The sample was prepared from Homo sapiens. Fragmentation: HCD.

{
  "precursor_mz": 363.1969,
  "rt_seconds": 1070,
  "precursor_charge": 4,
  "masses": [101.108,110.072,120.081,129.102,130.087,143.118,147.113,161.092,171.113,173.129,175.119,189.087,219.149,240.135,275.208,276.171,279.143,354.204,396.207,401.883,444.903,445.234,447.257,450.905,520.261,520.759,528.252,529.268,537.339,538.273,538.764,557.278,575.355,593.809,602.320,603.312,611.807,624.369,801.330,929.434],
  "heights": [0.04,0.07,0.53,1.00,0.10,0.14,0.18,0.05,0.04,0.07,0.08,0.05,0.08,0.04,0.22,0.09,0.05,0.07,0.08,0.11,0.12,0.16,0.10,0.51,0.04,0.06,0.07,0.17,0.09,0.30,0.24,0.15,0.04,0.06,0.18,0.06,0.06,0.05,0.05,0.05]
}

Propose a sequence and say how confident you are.
VFKEENQKGDKK (0.90)

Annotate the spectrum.
147.113 y1+
275.208 y2+
447.257 y4+
575.355 y5+
538.273 y9++
602.320 y10++
401.883 y10+++
450.905 y11+++
129.102 y1-H2O+
130.087 y1-NH3+
529.268 y9-H2O++
593.809 y10-NH3++
219.149 a2+
276.171 int. FK
101.108 imm K
120.081 imm F